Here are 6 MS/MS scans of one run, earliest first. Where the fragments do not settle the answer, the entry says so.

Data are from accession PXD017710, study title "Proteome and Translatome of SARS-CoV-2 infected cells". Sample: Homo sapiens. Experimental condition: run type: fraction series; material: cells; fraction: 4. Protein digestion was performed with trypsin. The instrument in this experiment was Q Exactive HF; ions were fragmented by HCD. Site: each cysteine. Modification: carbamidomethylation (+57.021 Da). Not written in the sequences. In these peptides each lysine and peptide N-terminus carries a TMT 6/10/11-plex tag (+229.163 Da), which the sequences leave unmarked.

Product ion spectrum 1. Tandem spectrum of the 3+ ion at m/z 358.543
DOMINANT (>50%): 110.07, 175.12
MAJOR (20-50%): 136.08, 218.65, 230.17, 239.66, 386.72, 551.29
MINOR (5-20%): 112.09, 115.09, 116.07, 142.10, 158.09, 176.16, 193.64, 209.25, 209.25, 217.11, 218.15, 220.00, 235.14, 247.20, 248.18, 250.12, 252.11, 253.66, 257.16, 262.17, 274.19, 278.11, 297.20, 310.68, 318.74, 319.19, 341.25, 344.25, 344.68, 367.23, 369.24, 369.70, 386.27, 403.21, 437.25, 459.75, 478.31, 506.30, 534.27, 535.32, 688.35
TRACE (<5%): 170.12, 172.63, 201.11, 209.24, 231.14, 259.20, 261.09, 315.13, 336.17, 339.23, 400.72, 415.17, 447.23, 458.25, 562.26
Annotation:
175.12 y1 +R
274.19 y2 +V
551.29 y5 +GYG
688.35 y6 +H
344.68 y6++
386.27 b1 +R
193.64 b1++
262.17 b2++ +H
400.72 b5++ +GYG
158.09 y1-NH3
257.16 y2-NH3
534.27 y5-NH3
336.17 y6-NH3++
506.30 b2-NH3
253.66 b2-NH3++
278.11 GYG internal
415.17 HGYG internal
110.07 imm H
112.09 imm R-NH3
136.08 imm Y
230.17 intact tag
Sequences that fit:
1) RHGYGVR | likely, 75%
2) RHGGYVR | long shot, 5%
Measured neutral mass: 1072.607 Da

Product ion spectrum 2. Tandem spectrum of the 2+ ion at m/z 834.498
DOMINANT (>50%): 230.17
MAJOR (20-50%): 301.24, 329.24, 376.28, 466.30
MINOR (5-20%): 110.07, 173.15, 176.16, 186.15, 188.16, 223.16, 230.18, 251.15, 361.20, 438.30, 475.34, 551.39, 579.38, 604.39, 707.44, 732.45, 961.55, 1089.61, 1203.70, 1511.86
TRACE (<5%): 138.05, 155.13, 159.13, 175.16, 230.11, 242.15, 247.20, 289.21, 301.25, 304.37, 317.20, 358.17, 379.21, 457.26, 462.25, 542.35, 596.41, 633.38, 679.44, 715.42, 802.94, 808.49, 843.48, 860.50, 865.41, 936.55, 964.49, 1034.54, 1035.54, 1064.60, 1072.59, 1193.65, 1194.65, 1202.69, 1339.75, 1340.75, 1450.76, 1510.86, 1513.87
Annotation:
376.28 y1 +K
475.34 y2 +V
604.39 y3 +E
732.45 y4 +Q
860.50 y5 +Q
961.55 y6 +T
1089.61 y7 +Q
1202.69 y8 +L
1339.75 y9 +H
329.24 b1 +V
466.30 b2 +H
579.38 b3 +L
707.44 b4 +Q
808.49 b5 +T
936.55 b6 +Q
1064.60 b7 +Q
1193.65 b8 +E
715.42 y4-NH3
843.48 y5-NH3
1072.59 y7-NH3
301.24 a1
438.30 a2
551.39 a3
679.44 a4
223.16 HL-CO internal
230.11 QT internal
242.15 LQ internal
251.15 HL internal
358.17 QTQ internal
379.21 HLQ internal
110.07 imm H
230.17 intact tag
1194.65 b8 isotope
1203.70 y8 isotope
1340.75 y9 isotope
Sequences that fit:
1) VHLQTQQEVK | near certain, 99%
Chemical formula: C68[13C]8H128N18[15N]2O21
Protein: Mitochondrial dicarboxylate carrier (SLC25A10, Q9UBX3)
Organism: Homo sapiens
Measured neutral mass: 1666.981 Da
Stretches of unproven order: none

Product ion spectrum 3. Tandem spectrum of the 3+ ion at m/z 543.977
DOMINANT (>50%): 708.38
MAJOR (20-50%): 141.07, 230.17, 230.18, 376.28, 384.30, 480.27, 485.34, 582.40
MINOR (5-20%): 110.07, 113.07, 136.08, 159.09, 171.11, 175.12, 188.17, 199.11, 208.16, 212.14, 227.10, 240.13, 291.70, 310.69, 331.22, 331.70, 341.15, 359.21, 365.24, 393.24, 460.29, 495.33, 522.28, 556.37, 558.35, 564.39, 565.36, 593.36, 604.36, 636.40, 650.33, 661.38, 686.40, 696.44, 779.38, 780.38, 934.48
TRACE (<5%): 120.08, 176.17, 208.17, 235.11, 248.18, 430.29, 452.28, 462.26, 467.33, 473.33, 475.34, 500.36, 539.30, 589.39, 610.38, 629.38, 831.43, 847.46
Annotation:
175.12 y1 +R
460.29 y4 +ALT
831.43 y8
331.22 b1 +T
430.29 b2 +V
558.35 b3 +Q
629.38 b4 +A
686.40 b5 +G
230.17 intact tag
Sequences that fit:
1) TVQAGLGQADALTR | very likely, 90%
Chemical formula: C66[13C]4H121N20[15N]O23
Protein: tRNA (guanosine(18)-2'-O)-methyltransferase TARBP1 (TARBP1, Q13395)
Organism: Homo sapiens
Measured neutral mass: 1628.909 Da
Stretches of unproven order: G7-D10, A11-T13

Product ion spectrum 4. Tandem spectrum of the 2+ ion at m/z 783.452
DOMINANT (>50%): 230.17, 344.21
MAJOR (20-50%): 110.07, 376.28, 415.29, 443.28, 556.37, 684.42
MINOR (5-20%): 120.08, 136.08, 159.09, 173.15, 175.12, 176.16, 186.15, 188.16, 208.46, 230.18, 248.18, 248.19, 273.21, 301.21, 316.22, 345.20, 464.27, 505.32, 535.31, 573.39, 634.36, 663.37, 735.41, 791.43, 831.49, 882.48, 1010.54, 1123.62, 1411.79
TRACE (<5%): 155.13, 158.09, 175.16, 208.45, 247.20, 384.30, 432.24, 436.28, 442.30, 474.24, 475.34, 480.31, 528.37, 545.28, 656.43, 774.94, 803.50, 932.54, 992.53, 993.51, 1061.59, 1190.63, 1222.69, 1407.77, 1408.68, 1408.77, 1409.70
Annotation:
376.28 y1 +K
505.32 y2 +E
634.36 y3 +E
735.41 y4 +T
882.48 y5 +F
1010.54 y6 +Q
1123.62 y7 +L
1222.69 y8 +V
344.21 b1 +N
443.28 b2 +V
556.37 b3 +L
684.42 b4 +Q
831.49 b5 +F
932.54 b6 +T
1061.59 b7 +E
1190.63 b8 +E
992.53 y6-H2O
993.51 y6-NH3
316.22 a1
415.29 a2
528.37 a3
656.43 a4
803.50 a5
774.94 precursor-NH3++
120.08 imm F
230.17 intact tag
Sequences that fit:
1) NVLQFTEEK | near certain, 99%
Chemical formula: C65[13C]8H118N14[15N]2O21
Protein: Chromosome alignment-maintaining phosphoprotein 1 (CHAMP1, Q96JM3)
Organism: Homo sapiens
Measured neutral mass: 1564.889 Da
Stretches of unproven order: none

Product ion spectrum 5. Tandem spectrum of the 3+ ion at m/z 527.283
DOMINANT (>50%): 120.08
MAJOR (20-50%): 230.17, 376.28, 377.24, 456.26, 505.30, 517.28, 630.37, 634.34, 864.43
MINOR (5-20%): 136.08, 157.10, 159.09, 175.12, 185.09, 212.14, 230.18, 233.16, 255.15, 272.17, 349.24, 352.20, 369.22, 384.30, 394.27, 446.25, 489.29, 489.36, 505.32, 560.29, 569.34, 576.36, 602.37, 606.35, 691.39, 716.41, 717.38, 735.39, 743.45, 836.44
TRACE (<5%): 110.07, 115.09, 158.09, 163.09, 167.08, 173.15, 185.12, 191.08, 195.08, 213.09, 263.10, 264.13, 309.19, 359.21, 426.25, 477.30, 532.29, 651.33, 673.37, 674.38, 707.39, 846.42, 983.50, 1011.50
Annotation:
175.12 y1 +R
272.17 y2 +P
369.22 y3 +P
185.12 y3++
456.26 y4 +S
569.34 y5 +L
716.41 y6 +F
377.24 b1 +F
505.30 b2 +Q
634.34 b3 +E
735.39 b4 +T
864.43 b5 +E
1011.50 b6 +F
158.09 y1-NH3
255.15 y2-NH3
352.20 y3-NH3
717.38 b4-H2O
846.42 b5-H2O
349.24 a1
477.30 a2
606.35 a3
707.39 a4
836.44 a5
983.50 a6
157.10 SP-CO internal
167.08 SP-H2O internal
185.09 SP internal
120.08 imm F
230.17 intact tag
Sequences that fit:
1) FQETEFLSPPR | near certain, 99%
Chemical formula: C70[13C]4H111N16[15N]O21
Protein: Lamina-associated polypeptide 2, isoform alpha (TMPO, P42166)
Organism: Homo sapiens
Measured neutral mass: 1578.827 Da
Stretches of unproven order: none

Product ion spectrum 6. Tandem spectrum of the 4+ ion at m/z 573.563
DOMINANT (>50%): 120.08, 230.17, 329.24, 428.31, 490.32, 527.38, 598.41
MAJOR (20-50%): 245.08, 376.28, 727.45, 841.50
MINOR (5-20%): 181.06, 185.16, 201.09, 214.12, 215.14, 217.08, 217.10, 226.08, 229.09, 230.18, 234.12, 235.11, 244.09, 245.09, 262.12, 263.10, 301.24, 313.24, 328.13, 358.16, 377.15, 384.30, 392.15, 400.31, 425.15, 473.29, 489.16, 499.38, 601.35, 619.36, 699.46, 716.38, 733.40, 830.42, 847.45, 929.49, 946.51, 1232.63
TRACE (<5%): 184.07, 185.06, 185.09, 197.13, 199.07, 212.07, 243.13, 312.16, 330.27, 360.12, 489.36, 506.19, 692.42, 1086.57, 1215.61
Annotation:
376.28 y1 +K
490.32 y2 +N
619.36 y3 +E
733.40 y4 +N
847.45 y5 +N
946.51 y6 +V
329.24 b1 +V
428.31 b2 +V
527.38 b3 +V
598.41 b4 +A
727.45 b5 +E
841.50 b6 +N
1232.63 b9 +FDE
473.29 y2-NH3
601.35 y3-H2O
716.38 y4-NH3
830.42 y5-NH3
929.49 y6-NH3
1086.57 b8-NH3
1215.61 b9-NH3
301.24 a1
400.31 a2
499.38 a3
699.46 a5
201.09 AE internal
214.12 VN internal
215.14 EI-CO internal
217.08 DE-CO internal
226.08 EN-H2O internal
229.09 NN internal
234.12 NF-CO internal
235.11 FD-CO internal
243.13 EI internal
244.09 EN internal
245.08 DE internal
262.12 NF internal
263.10 FD internal
358.16 DEI internal
377.15 NFD internal
392.15 FDE internal
506.19 ENFD internal
120.08 imm F
230.17 intact tag
Sequences that fit:
1) VVVAENFDEIVNNENK | near certain, 99%
Chemical formula: C95[13C]8H165N23[15N]2O33
Protein: Protein disulfide-isomerase A3 (PDIA3, P30101)
Organism: Homo sapiens
Measured neutral mass: 2290.223 Da
Stretches of unproven order: F7-E9